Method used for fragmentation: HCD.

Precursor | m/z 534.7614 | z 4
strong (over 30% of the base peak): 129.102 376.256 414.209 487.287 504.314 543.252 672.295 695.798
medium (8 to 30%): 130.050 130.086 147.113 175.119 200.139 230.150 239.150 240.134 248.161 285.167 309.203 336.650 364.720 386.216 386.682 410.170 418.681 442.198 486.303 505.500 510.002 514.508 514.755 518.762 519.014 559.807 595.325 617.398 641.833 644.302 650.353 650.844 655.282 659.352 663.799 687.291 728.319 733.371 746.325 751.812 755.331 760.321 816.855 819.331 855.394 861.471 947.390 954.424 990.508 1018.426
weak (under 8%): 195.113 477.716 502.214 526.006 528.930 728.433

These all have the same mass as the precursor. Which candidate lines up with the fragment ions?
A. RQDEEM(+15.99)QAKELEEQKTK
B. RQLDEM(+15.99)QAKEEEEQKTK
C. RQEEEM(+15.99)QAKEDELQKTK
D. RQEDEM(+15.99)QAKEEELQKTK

C
A count of matched b and y ions gives 6 for A, 6 for B, 23 for C and 11 for D.

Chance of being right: 99%
Assignments:
mz,ion
147.113,y1
248.161,y2
376.256,y3
504.314,y4
617.398,y5
309.203,y5²⁺
861.471,y7
990.508,y8
559.807,y9²⁺
595.325,y10²⁺
659.352,y11²⁺
285.167,b2
414.209,b3
543.252,b4
672.295,b5
336.650,b5²⁺
819.331,b6
410.170,b6²⁺
947.390,b7
1018.426,b8
695.798,b11²⁺
760.321,b12²⁺
816.855,b13²⁺
129.102,y1-H2O
130.086,y1-NH3
230.150,y2-H2O
486.303,y4-H2O
487.287,y4-NH3
728.433,y6-H2O
364.720,y6-H2O²⁺
650.353,y11-H2O²⁺
650.844,y11-NH3²⁺
755.331,b6-CH4SO
954.424,b8-CH4SO
687.291,b11-NH3²⁺
751.812,b12-NH3²⁺
386.216,a3
644.302,a5
518.762,p-CH4SO⁴⁺
200.139,internal AK
502.214,internal KEDE
519.014,p-CH4SO⁴⁺+i